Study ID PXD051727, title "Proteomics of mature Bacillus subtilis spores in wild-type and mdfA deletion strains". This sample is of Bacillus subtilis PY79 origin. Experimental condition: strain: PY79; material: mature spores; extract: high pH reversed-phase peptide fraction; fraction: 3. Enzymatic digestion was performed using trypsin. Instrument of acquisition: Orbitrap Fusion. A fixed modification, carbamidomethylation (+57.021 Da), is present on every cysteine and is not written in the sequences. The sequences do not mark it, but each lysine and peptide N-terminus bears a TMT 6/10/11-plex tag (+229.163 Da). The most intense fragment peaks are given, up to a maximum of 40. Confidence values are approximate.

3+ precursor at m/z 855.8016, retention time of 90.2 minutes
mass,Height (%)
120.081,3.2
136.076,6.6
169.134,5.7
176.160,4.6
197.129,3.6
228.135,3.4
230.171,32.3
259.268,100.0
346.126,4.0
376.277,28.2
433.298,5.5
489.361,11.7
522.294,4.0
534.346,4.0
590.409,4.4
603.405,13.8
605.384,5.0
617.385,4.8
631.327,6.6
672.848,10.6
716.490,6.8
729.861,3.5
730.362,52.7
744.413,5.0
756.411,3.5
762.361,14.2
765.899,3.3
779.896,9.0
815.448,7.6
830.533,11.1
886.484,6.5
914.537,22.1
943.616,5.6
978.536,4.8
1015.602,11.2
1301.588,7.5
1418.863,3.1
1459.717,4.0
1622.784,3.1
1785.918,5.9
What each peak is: 230.17: cleaved tag, 376.28: y1, 489.36: y2, 603.41: y3, 716.49: y4, 762.36: b8^2, 830.53: y5, 914.54: b4-64, 943.62: y6, 978.54: b4, 1459.72: b8-64, 1622.78: b9, 1785.92: b11-64
Call: M[Oxidation]KEDEWDDVININLK
Certainty: very high
Mods: oxidation on M1
Formula: C105[13C]12H188N23[15N]3O35S
Backbone bonds with an ion: 8 of 14
Protein: 3-oxoacyl-[acyl-carrier-protein] reductase FabG (fabG, P51831)
Precursor neutral mass: 2564.383 Da